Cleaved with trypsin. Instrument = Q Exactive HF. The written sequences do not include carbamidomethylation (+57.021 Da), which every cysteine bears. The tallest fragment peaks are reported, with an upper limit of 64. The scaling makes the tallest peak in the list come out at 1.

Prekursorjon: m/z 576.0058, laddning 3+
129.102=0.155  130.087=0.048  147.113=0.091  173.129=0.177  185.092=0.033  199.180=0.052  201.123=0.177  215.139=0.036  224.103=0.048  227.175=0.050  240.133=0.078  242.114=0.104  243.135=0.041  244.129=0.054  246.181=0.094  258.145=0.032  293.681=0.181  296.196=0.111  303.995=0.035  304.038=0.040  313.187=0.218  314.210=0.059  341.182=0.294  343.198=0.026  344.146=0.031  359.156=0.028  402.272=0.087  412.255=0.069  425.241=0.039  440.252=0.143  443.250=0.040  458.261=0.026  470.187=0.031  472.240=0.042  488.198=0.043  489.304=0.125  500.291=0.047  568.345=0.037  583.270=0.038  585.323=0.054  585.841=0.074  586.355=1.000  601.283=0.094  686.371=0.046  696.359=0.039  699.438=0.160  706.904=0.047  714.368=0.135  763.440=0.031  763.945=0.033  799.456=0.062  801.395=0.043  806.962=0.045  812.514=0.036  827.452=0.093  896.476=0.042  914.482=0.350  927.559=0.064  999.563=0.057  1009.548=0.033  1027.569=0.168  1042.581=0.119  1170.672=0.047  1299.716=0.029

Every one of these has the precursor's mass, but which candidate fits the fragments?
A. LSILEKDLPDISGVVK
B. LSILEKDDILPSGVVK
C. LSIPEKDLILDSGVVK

Candidate B: LSILEKDDILPSGVVK.

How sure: high
Fragment annotation:
* 147.113 = y1
* 246.181 = y2
* 173.129 = y3²⁺
* 402.272 = y4
* 489.304 = y5
* 586.355 = y6
* 293.681 = y6²⁺
* 699.438 = y7
* 927.559 = y9
* 1042.581 = y10
* 1170.672 = y11
* 585.841 = y11²⁺
* 1299.716 = y12
* 706.904 = y13²⁺
* 763.440 = y14²⁺
* 806.962 = y15²⁺
* 201.123 = b2
* 314.210 = b3
* 799.456 = b7
* 914.482 = b8
* 1027.569 = b9
* 129.102 = y1-H2O
* 130.087 = y1-NH3
* 568.345 = y6-H2O
* 296.196 = b3-H2O
* 896.476 = b8-H2O
* 1009.548 = b9-H2O
* 185.092 = int PS
* 199.180 = int IL-CO
* 215.139 = int LE-CO
* 224.103 = int PSG-H2O
* 227.175 = int IL
* 240.133 = int EK-H2O
* 242.114 = int PSG
* 243.135 = int LE
* 244.129 = int KD
* 258.145 = int EK
* 341.182 = int PSGV
* 343.198 = int SGVV
* 344.146 = int DDI
* 359.156 = int KDD
* 440.252 = int PSGVV
* 443.250 = int SILE
* 472.240 = int KDDI
* 488.198 = int EKDD
* 763.945 = y14²⁺ isotope